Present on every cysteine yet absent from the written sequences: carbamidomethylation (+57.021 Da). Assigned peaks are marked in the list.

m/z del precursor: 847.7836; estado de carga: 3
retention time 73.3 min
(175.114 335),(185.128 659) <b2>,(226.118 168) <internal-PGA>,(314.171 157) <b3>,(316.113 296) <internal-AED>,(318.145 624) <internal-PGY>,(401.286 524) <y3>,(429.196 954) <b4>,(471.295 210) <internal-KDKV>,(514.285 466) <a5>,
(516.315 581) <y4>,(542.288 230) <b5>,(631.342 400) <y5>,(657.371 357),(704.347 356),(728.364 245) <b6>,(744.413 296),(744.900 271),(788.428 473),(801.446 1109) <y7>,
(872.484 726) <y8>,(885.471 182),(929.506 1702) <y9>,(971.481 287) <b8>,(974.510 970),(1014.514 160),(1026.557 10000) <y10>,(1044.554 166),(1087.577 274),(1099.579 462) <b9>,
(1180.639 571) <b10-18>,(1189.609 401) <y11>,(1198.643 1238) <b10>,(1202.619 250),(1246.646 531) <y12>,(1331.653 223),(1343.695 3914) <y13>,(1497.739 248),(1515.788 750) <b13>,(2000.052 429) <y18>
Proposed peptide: IAEDIWKDKVPGYPGAGLDDILR
Assignment confidence: high
Explained intensity: 86%; Bonds covered: 17 of 22; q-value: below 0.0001; Protein's organism: Sordaria macrospora; Measured neutral mass: 2540.329 Da

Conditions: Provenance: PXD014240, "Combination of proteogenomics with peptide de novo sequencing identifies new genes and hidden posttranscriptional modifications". Sampled organism(s): Sordaria macrospora. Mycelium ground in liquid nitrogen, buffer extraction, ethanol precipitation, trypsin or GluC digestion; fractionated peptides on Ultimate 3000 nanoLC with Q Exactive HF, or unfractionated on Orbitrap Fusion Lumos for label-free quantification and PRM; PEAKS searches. Conditions of this sample: strain: R19027 (wild type); genotype: wild type; genome: PRJNA391581; material: mycelium; time: 7 days; medium: BMM liquid medium; method: trypsin digestion, pH 8. The peptides result from digestion with trypsin.